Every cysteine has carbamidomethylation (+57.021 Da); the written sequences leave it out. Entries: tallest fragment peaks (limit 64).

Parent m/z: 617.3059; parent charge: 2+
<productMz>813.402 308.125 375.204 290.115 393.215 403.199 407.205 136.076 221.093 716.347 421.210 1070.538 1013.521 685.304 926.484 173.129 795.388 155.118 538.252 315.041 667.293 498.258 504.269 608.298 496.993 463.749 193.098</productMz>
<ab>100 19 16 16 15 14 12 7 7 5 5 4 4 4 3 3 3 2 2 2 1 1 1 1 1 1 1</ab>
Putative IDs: {"YGSIPPDVEEK": "99%"}
Chemical formula: C55H84N12O20 | Calculated mass: 1232.5925 Da | Precursor mass error: +3.9 ppm | From protein: Heparanase (HPSE, Q9Y251) | Organism: Homo sapiens
Peak assignments: y7+ at 813.402, b3+ at 308.125, b3-H2O+ at 290.115, a4+ at 393.215, b4-H2O+ at 403.199, y7++ at 407.205, imm. Y at 136.076, b2+ at 221.093, y6+ at 716.347, b4+ at 421.210, y10+ at 1070.538, y9+ at 1013.521, y8+ at 926.484, y7-H2O+ at 795.388, int(PPDVE) at 538.252, int(PPDVEE) at 667.293, y9-H2O++ at 498.258, y4+ at 504.269, parent-H2O++ at 608.298, y8++ at 463.749, a2+ at 193.098

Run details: The sample originates from Homo sapiens. Digestion was done with trypsin. Peptide fragmentation: HCD.